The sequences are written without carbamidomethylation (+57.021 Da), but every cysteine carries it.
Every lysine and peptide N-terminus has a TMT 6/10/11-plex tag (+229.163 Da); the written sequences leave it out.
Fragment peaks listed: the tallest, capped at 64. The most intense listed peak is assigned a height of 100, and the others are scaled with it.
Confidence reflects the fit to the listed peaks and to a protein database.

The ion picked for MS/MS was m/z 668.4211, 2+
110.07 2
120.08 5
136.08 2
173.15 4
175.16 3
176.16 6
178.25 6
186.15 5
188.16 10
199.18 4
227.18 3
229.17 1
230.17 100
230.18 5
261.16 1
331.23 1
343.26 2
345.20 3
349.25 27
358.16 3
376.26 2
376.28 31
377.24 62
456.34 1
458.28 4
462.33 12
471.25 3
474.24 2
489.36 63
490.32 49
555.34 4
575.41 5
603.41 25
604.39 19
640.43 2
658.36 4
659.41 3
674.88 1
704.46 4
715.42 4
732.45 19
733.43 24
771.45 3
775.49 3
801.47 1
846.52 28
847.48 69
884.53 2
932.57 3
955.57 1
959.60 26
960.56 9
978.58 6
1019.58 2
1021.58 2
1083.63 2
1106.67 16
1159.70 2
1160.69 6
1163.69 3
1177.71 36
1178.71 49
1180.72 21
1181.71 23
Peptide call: FLLEDLK
Posterior probability: 99%
Precursor mass error: +4.6 ppm; Matched intensity: 70%; From protein: DNA-directed RNA polymerase subunit beta' (rpoC, Q250N9); Protein positions: 809-815
Peak assignments:
376.28,y1
489.36,y2
604.39,y3
733.43,y4
846.52,y5
959.60,y6
377.24,b1
490.32,b2
603.41,b3
732.45,b4
847.48,b5
960.56,b6
715.42,y4-H2O
349.25,a1
462.33,a2
575.41,a3
704.46,a4
932.57,a6
659.41,precursor-H2O 2+
199.18,internal-LL-CO
227.18,internal-LL
358.16,internal-LED
471.25,internal-LLED
120.08,immonium F
230.17,cleaved tag

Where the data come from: The specimen is from Desulfitobacterium hafniense DCB-2. Conditions of this sample: strain: DCB-2; material: cells; extract: OFF-Gel peptide fraction; fraction: 01. Protease: trypsin. Data were collected with HCD fragmentation on Orbitrap Fusion Lumos.